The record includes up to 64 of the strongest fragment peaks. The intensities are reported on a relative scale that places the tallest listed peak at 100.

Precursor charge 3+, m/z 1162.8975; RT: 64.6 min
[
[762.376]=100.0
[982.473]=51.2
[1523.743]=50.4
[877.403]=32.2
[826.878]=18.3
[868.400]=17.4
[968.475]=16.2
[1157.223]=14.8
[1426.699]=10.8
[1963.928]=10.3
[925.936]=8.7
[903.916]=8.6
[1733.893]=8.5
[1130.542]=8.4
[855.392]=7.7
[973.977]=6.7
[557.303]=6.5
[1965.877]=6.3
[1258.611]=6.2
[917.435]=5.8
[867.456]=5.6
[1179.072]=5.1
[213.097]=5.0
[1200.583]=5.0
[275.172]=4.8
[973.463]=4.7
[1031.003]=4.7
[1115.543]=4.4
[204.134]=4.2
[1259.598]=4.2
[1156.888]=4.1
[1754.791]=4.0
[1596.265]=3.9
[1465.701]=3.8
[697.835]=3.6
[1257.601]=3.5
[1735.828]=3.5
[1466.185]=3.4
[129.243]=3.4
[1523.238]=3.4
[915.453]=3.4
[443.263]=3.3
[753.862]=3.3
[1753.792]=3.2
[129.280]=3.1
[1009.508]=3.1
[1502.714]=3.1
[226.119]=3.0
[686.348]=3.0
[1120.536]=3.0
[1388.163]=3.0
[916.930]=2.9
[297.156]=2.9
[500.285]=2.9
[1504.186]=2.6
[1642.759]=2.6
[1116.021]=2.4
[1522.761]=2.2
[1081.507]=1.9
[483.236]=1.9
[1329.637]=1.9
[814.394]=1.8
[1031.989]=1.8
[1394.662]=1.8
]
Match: AGPAWMVTRTEGHEETPLPPAQSQTQEGGPAAGK
Certainty: firm
Chemical formula: C149H232N44O51S | Matched intensity: 83% | Order not shown by the fragments: A1-P3, M6-T8, R9-E11, S23-Q24, T25-Q26, P30-A31, G33-K34
Annotated peaks: {"y16 2+": 762.376, "b18 2+": 982.473, "y16": 1523.743, "b16 2+": 877.403, "b15 2+": 826.878, "b16-H2O 2+": 868.400, "parent-NH3 3+": 1157.223, "y15": 1426.699, "b18": 1963.928, "b17 2+": 925.936, "y18": 1733.893, "y12": 1130.542, "y20-NH3 2+": 973.977, "y7": 557.303, "y13": 1258.611, "b17-H2O 2+ iso1": 917.435, "y18 2+": 867.456, "b22 2+": 1179.072, "b11": 1200.583, "y3": 275.172, "b18-H2O 2+": 973.463, "b19 2+": 1031.003, "y22 2+": 1115.543, "y2": 204.134, "parent-H2O 3+": 1156.888, "b16 iso1": 1754.791, "b27 2+": 1465.701, "b13 2+": 697.835, "b12": 1257.601, "y10": 915.453, "y5": 443.263, "y16-NH3 2+": 753.862, "b16": 1753.792, "y29 2+": 1502.714, "b3": 226.119, "y8": 686.348, "b17-H2O 2+": 916.930, "b4": 297.156, "y6": 500.285, "b5": 483.236, "y14": 1329.637, "b8": 814.394, "b13": 1394.662}

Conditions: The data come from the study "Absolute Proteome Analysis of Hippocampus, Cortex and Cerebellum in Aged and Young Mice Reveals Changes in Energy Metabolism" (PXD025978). The sample is from Mus musculus. Sample conditions: strain: C57BL/10J; extract: SDS lysate, MED FASP LysC and trypsin digest. The protein sample was treated with trypsin for digestion. Note that the data were acquired on Q Exactive HF with HCD fragmentation.